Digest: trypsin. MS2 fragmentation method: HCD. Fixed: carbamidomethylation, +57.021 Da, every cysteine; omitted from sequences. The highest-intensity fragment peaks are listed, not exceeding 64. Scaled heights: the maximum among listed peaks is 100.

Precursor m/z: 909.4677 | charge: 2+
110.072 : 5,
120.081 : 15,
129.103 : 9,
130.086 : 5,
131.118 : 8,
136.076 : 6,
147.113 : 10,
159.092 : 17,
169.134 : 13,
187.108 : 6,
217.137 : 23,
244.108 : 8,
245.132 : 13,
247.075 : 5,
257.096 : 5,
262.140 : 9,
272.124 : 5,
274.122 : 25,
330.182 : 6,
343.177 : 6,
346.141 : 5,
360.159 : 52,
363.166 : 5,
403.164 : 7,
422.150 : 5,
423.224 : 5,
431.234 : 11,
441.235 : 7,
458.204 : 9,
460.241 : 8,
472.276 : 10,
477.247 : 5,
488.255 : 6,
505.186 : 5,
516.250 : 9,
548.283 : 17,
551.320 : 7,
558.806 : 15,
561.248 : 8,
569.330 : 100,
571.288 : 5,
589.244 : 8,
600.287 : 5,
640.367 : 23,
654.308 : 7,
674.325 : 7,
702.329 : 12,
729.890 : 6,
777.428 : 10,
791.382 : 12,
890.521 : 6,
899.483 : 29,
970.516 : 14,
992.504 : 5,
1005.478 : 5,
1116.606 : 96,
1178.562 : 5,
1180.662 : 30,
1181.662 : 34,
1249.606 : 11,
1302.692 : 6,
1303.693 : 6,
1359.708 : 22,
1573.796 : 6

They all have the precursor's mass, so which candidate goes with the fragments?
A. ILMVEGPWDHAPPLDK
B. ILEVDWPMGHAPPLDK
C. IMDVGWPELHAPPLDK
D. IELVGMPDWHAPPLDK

C, that is, IMDVGWPELHAPPLDK. Match counts for b and y ions: 8 for A, 8 for B, 18 for C and 8 for D.

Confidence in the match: 99%
Identified fragments:
110.072  immonium H
129.103  y1-H2O
130.086  y1-NH3
147.113  y1
159.092  immonium W
217.137  a2
244.108  internal GW
245.132  b2
247.075  internal MD
262.140  y2
272.124  internal DVG
343.177  internal VGW
346.141  internal MDV
360.159  b3
403.164  internal MDVG
423.224  internal PPLD
458.204  internal DVGW
472.276  y4
477.247  internal PELH
488.255  a5
516.250  b5
548.283  internal PELHA
551.320  y5-H2O
558.806  y10 2+
569.330  y5
640.367  y6
702.329  b6
729.890  y13 2+
777.428  y7
1116.606  y10
1178.562  b10
1249.606  b11
1302.692  y11
1303.693  y11 13C
1359.708  y12
1573.796  y14